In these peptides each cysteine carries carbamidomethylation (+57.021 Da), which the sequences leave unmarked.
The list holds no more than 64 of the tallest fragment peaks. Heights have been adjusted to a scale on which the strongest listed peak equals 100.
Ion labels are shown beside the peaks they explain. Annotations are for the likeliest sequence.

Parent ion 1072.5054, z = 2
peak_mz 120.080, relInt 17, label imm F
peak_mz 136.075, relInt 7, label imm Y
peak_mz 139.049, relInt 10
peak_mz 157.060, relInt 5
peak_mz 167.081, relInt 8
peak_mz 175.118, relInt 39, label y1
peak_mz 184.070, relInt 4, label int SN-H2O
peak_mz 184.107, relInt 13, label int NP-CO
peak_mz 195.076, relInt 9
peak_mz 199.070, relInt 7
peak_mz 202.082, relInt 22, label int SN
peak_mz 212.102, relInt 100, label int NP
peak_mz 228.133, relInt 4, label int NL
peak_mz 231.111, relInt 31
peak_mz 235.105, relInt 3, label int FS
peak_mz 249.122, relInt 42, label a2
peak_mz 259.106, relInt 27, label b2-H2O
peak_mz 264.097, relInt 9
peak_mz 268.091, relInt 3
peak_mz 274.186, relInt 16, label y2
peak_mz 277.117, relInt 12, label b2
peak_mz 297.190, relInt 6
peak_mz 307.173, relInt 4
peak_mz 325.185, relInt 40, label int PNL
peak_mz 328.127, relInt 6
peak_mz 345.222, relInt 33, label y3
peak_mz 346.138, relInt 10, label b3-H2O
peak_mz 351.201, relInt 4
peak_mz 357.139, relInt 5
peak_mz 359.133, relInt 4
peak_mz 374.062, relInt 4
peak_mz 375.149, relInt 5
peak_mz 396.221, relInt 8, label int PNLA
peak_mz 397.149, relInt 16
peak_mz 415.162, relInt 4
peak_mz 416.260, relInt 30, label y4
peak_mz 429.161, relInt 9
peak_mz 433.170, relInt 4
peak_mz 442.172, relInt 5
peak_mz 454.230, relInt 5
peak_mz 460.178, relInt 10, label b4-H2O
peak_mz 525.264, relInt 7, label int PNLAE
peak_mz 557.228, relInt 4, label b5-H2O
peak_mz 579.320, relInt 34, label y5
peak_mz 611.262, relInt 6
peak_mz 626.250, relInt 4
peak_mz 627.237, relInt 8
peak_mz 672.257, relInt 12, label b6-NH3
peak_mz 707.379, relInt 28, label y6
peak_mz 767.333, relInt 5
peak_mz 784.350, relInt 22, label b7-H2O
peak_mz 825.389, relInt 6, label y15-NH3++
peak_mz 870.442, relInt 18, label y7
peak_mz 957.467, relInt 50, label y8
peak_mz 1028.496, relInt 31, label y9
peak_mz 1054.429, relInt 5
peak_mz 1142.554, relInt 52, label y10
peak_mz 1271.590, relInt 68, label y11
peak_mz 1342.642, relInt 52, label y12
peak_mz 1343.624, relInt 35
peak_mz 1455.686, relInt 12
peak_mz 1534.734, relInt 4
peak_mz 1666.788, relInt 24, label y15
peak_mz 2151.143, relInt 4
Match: EFSNPNLAENASYQYAAVR (99%)
Calculated monoisotopic mass: 2142.9970 Da | Precursor mass error: -0.4 ppm | Observed mass: 2142.996 Da | Stretches of unproven order: E1-F2, S3-N4, P5-L7

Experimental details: The peptides come from proteins digested with trypsin. Source instrument: Q Exactive. Peaks come from MaxQuant's processed lists, in which most multiply charged fragments are given as 1+.